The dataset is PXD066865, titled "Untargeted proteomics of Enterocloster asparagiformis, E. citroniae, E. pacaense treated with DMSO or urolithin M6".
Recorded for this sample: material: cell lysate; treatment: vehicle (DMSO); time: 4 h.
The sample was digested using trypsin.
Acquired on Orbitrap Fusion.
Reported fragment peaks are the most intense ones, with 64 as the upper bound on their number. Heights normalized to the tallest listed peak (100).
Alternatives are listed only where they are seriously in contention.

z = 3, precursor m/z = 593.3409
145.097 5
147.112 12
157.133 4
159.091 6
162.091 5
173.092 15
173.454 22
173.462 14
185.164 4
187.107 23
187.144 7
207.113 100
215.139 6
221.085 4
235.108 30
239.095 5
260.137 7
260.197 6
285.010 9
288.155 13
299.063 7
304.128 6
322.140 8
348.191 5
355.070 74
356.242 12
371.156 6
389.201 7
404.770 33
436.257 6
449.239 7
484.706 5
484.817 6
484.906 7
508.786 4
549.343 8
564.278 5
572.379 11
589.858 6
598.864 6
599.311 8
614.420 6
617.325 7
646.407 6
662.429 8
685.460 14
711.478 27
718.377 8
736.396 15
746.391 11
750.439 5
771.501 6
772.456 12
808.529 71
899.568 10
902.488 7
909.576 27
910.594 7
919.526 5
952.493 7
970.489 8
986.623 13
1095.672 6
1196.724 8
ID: SFSFITK(+58.01)TPPAAVLIK
Match probability: 35%
Other contenders: SFSFITK(+58.01)TPPAAVLLK (35%)
These differ only by I and L, which have the same mass.
Precursor neutral mass: 1777.001 Da
Annotated peaks for the leading candidate: y1 +K 147.112, y2 +I 260.197, y3²⁺ +L 187.144, y6 +AAV 614.420, y7 +P 711.478, y7²⁺ 356.242, y8 +P 808.529, y8²⁺ 404.770, y9 +T 909.576, y10 +K(+58.01) 1095.672, y11 +T 1196.724, y11²⁺ 598.864, y14²⁺ +SFI 772.456, b2 +SF 235.108, b3 +S 322.140, b8 970.489, y11-H2O²⁺ 589.858, y12-H2O²⁺ 646.407, b3-H2O 304.128, b5-H2O 564.278, a2 207.113, int IT 215.139, int TK(+58.01) 288.155, int SFI 348.191, int TK(+58.01)T 389.201, int PPAAV 436.257, int SFIT 449.239, int PPAAVL 549.343